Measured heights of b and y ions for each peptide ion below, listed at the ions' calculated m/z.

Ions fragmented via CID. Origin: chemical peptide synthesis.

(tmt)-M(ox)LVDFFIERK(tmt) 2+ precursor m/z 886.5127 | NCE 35
376.276 (18) "y1+"
377.206 (6) "b1+"
490.290 (4) "b2+"
532.377 (23) "y2+"
534.824 (38) "y6++"
589.358 (6) "b3+"
592.337 (3) "y7++"
641.871 (12) "y8++"
661.419 (3) "y3+"
698.878 (5) "b9++"
704.385 (54) "b4+"
774.503 (5) "y4+"
851.453 (3) "b5+"
921.572 (5) "y5+"
998.522 (4) "b6+"
1068.640 (100) "y6+"
1111.606 (2) "b7+"
1183.667 (14) "y7+"
1240.649 (12) "b8+"
1282.736 (10) "y8+"
1395.820 (12) "y9+"
1396.750 (13) "b9+"

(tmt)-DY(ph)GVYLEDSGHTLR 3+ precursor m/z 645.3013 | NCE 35
263.658 (3) "y4++"
288.203 (31) "y2+"
292.169 (5) "y5++"
335.685 (20) "y6++"
345.197 (13) "b1+"
389.251 (19) "y3+"
393.199 (9) "y7++"
457.720 (17) "y8++"
514.262 (46) "y9++"
526.310 (17) "y4+"
583.331 (33) "y5+"
588.227 (50) "b2+"
595.794 (73) "y10++"
670.363 (46) "y6+"
673.839 (6) "y12++"
744.317 (80) "b4+"
773.327 (17) "b11++"
785.390 (65) "y7+"
795.353 (6) "y13++"
823.850 (9) "b12++"
880.393 (40) "b13++"
907.380 (100) "b5+"
914.433 (70) "y8+"
1020.464 (20) "b6+"
1027.517 (17) "y9+"
1149.507 (8) "b7+"
1190.580 (2) "y10+"
1264.534 (10) "b8+"
1408.587 (1) "b10+"

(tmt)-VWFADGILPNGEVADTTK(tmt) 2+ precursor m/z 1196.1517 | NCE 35
376.276 (4) "y1+"
477.323 (2) "y2+"
515.318 (9) "b2+"
578.371 (25) "y3+"
662.386 (13) "b3+"
687.377 (1) "y11++"
693.398 (6) "y4+"
733.423 (11) "b4+"
764.435 (8) "y5+"
848.450 (85) "b5+"
863.504 (10) "y6+"
905.472 (22) "b6+"
992.546 (2) "y7+"
1018.556 (58) "b7+"
1032.036 (3) "y17++"
1049.568 (10) "y8+"
1131.640 (71) "b8+"
1163.611 (15) "y9+"
1260.663 (100) "y10+"
1342.736 (3) "b10+"
1373.747 (38) "y11+"
1399.757 (1) "b11+"
1486.831 (3) "y12+"
1528.800 (3) "b12+"
1543.853 (60) "y13+"
1627.868 (3) "b13+"
1658.880 (8) "y14+"
1698.905 (3) "b14+"
1729.917 (6) "y15+"
1813.932 (10) "b15+"
1876.985 (4) "y16+"

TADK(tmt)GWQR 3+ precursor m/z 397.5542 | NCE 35
173.092 (10) "b2+"
175.119 (2) "y1+"
288.119 (5) "b3+"
303.178 (5) "y2+"
323.192 (17) "b4++"
351.703 (3) "b5++"
444.742 (4) "b6++"
452.272 (12) "y5++"
489.257 (6) "y3+"
508.772 (1) "b7++"
509.785 (100) "y6++"
545.304 (7) "y7++"
546.278 (18) "y4+"

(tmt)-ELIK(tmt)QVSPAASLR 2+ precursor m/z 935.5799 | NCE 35
288.203 (2) "y2+"
359.213 (21) "b1+"
375.235 (5) "y3+"
446.272 (2) "y4+"
472.297 (29) "b2+"
517.309 (2) "y5+"
585.381 (32) "b3+"
614.362 (42) "y6+"
628.903 (15) "b7++"
643.393 (16) "y10++"
677.429 (5) "b8++"
699.935 (16) "y11++"
701.394 (55) "y7+"
712.948 (17) "b9++"
748.466 (31) "b10++"
756.477 (100) "y12++"
791.982 (28) "b11++"
800.462 (30) "y8+"
848.524 (23) "b12++"
928.521 (11) "y9+"
942.639 (20) "b4+"
1070.697 (36) "b5+"
1169.766 (40) "b6+"
1256.798 (39) "b7+"
1285.779 (46) "y10+"
1353.851 (1) "b8+"
1398.863 (25) "y11+"
1424.888 (4) "b9+"
1495.925 (10) "b10+"
1511.947 (21) "y12+"
1582.957 (7) "b11+"
1696.041 (18) "b12+"

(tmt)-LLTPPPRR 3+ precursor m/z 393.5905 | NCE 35
175.119 (28) "y1+"
214.640 (4) "y3++"
263.166 (18) "y4++"
311.693 (72) "y5++"
331.220 (3) "y2+"
343.254 (13) "b1+"
362.217 (8) "y6++"
418.759 (5) "y7++"
428.273 (53) "y3+"
456.338 (38) "b2+"
502.826 (33) "b7++"
525.326 (46) "y4+"
557.386 (100) "b3+"
622.378 (13) "y5+"
723.426 (1) "y6+"

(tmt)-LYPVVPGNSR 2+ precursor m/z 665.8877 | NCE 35
315.172 (11) "y6++"
343.254 (43) "b1+"
376.194 (7) "y3+"
433.215 (2) "y4+"
494.764 (2) "y9++"
506.318 (71) "b2+"
530.268 (26) "y5+"
603.370 (3) "b3+"
629.337 (7) "y6+"
702.439 (13) "b4+"
728.405 (4) "y7+"
801.507 (39) "b5+"
825.458 (100) "y8+"
955.581 (3) "b7+"
988.521 (51) "y9+"
1156.656 (6) "b9+"

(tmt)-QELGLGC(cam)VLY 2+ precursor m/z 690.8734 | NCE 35
295.165 (6) "y2+"
394.234 (1) "y3+"
487.271 (2) "b2+"
554.264 (1) "y4+"
600.355 (100) "b3+"
611.286 (5) "y5+"
657.377 (1) "b4+"
724.370 (1) "y6+"
770.461 (8) "b5+"
781.391 (3) "y7+"
827.482 (2) "b6+"
894.475 (1) "y8+"
987.513 (5) "b7+"
1086.582 (18) "b8+"

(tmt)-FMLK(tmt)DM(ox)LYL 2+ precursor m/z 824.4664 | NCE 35
377.239 (6) "b1+"
489.814 (4) "b4++"
508.279 (6) "b2+"
547.328 (100) "b5++"
555.285 (1) "y4+"
620.845 (11) "b6++"
621.363 (11) "b3+"
677.387 (35) "b7++"
758.919 (39) "b8++"
978.621 (3) "b4+"
1027.570 (4) "y6+"
1093.648 (7) "b5+"
1140.654 (4) "y7+"
1271.694 (4) "y8+"

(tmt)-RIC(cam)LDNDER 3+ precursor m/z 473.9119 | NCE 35
175.119 (4) "y1+"
304.162 (36) "y2+"
444.252 (16) "b5++"
501.274 (2) "b6++"
533.231 (2) "y4+"
558.787 (100) "b7++"
623.308 (6) "b8++"
648.258 (1) "y5+"